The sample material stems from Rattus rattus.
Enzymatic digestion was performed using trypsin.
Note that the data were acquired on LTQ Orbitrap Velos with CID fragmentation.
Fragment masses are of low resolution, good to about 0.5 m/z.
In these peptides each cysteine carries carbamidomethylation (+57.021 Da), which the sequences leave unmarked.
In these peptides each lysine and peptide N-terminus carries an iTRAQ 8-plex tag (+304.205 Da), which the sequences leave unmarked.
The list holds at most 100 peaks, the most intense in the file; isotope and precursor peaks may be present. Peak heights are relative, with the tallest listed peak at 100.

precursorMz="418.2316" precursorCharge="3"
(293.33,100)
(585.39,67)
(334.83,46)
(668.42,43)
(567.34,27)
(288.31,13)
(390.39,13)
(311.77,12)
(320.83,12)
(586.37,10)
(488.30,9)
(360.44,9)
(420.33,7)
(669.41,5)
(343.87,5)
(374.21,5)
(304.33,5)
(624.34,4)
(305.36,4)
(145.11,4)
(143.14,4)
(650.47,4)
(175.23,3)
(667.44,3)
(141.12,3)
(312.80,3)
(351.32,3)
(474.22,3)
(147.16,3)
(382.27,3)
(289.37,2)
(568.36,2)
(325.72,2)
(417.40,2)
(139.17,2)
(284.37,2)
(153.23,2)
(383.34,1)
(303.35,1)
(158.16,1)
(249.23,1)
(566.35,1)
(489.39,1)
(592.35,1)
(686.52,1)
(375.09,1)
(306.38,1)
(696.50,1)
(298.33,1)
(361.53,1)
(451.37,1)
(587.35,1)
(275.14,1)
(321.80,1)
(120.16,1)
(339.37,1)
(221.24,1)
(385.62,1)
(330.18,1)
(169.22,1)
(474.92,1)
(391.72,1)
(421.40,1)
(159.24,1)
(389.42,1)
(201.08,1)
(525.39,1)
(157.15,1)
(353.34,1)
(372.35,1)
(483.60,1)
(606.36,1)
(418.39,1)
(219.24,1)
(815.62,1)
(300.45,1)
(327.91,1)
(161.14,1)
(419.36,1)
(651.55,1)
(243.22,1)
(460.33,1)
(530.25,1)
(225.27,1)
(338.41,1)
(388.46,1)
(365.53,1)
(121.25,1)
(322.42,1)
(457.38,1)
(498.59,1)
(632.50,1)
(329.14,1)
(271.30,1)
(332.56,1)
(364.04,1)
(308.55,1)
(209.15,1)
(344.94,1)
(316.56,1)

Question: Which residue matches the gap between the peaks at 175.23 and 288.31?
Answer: They sit 113.08 apart, and that matches leucine or isoleucine (L/I) (residue mass 113.08).

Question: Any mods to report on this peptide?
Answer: No, there is none to report.

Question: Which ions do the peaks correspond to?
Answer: 175.23: y1+, 288.31: y2+, 488.30: y4+, 585.39: y5+, 293.33: y5++, 343.87: y6++, 420.33: b1+, 567.34: b2+, 668.42: b3+, 650.47: b3-H2O+, 374.21: b4-H2O++, 334.83: b3++ or y6-H2O++, 421.40: b1+ iso1, 489.39: y4+ iso1, 586.37: y5+ iso1, 651.55: b3-H2O+ iso1

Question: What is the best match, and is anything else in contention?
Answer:
* DFTPAELR (99%)

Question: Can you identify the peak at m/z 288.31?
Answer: m/z 288.31 is due to y2+, that is, the last 2 residues (LR), charge 1+.